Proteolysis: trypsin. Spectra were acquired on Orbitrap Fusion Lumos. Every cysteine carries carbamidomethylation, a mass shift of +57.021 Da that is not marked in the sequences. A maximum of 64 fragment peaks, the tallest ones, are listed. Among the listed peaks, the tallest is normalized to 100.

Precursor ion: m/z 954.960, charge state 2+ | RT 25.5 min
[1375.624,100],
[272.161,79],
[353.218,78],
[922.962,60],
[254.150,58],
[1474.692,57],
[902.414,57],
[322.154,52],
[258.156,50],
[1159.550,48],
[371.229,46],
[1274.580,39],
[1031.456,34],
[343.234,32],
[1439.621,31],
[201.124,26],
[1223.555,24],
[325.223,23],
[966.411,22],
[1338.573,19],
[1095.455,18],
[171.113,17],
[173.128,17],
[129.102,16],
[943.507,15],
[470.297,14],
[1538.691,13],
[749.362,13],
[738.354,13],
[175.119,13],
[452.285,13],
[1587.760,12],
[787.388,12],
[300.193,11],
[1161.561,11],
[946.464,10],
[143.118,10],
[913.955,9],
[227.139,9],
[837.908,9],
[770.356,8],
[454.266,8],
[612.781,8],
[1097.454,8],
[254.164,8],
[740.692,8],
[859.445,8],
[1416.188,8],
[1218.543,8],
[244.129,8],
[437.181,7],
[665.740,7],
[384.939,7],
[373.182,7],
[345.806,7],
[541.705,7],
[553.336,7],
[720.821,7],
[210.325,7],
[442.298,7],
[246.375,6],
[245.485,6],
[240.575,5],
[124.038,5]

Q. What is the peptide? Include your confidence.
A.
* VATVVTDKEGCAQLDM(+15.99)R [99%]

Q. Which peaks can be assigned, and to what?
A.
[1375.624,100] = y12-CH4SO,
[272.161,79] = b3,
[353.218,78] = b4-H2O,
[922.962,60] = prec-CH4SO++,
[254.150,58] = b3-H2O,
[1474.692,57] = y13-CH4SO,
[902.414,57] = y8-CH4SO,
[322.154,52] = y2,
[258.156,50] = y2-CH4SO,
[1159.550,48] = y10-CH4SO,
[371.229,46] = b4,
[1274.580,39] = y11-CH4SO,
[1031.456,34] = y9-CH4SO,
[343.234,32] = a4,
[1439.621,31] = y12,
[201.124,26] = int. TV,
[1223.555,24] = y10,
[325.223,23] = ?,
[966.411,22] = y8,
[1338.573,19] = y11,
[1095.455,18] = y9,
[171.113,17] = b2,
[173.128,17] = int. TV-CO,
[129.102,16] = ?,
[943.507,15] = b9,
[470.297,14] = b5,
[1538.691,13] = y13,
[749.362,13] = y6,
[738.354,13] = ?,
[175.119,13] = y1,
[452.285,13] = b5-H2O,
[1587.760,12] = b15,
[787.388,12] = ?,
[300.193,11] = int. TVV,
[1161.561,11] = ?,
[946.464,10] = ?,
[143.118,10] = a2,
[913.955,9] = ?,
[227.139,9] = ?,
[837.908,9] = ?,
[770.356,8] = ?,
[454.266,8] = ?,
[612.781,8] = ?,
[1097.454,8] = ?,
[254.164,8] = ?,
[740.692,8] = ?,
[859.445,8] = ?,
[1416.188,8] = ?,
[1218.543,8] = ?,
[244.129,8] = int. DK,
[437.181,7] = y3,
[665.740,7] = ?,
[384.939,7] = ?,
[373.182,7] = y3-CH4SO,
[345.806,7] = ?,
[541.705,7] = ?,
[553.336,7] = b6-H2O,
[720.821,7] = ?,
[210.325,7] = ?,
[442.298,7] = a5,
[246.375,6] = ?,
[245.485,6] = ?,
[240.575,5] = ?,
[124.038,5] = ?

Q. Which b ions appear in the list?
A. b2, b3, b4, b5, b9 and b15.

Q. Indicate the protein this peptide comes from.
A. T9SS C-terminal target domain-containing protein (CTI18_00715, A0A2G8I8X6), residues 139 to 155 (shared; other genes: 7).

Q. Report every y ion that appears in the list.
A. y1, y2, y3, y6, y8, y9, y10, y11, y12 and y13.